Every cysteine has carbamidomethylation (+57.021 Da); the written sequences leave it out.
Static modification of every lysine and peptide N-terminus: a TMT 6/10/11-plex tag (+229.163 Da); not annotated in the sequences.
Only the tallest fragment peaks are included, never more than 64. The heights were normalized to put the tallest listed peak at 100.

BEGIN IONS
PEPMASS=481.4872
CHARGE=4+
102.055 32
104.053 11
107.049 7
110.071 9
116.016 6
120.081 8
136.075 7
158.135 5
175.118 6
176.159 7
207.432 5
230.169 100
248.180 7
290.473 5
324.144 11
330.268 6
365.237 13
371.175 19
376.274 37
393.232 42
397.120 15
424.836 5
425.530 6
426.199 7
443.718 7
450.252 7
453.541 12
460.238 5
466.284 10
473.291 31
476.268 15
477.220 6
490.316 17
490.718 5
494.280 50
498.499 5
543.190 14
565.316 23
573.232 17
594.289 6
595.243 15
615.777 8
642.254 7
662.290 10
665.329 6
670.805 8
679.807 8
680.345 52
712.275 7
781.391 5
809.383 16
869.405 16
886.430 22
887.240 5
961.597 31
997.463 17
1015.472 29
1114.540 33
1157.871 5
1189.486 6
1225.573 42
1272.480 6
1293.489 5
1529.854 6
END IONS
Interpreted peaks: nothing assigned
Peptide call: no peptide assigned

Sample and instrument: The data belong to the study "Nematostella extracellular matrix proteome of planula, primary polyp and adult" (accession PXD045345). Sample: Nematostella vectensis. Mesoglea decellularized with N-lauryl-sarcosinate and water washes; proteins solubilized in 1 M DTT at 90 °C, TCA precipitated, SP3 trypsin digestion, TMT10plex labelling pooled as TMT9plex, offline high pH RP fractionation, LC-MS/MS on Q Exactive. Recorded for this sample: material: decellularized mesoglea (extracellular matrix). The digest was prepared with trypsin. Instrument for these spectra: Q Exactive.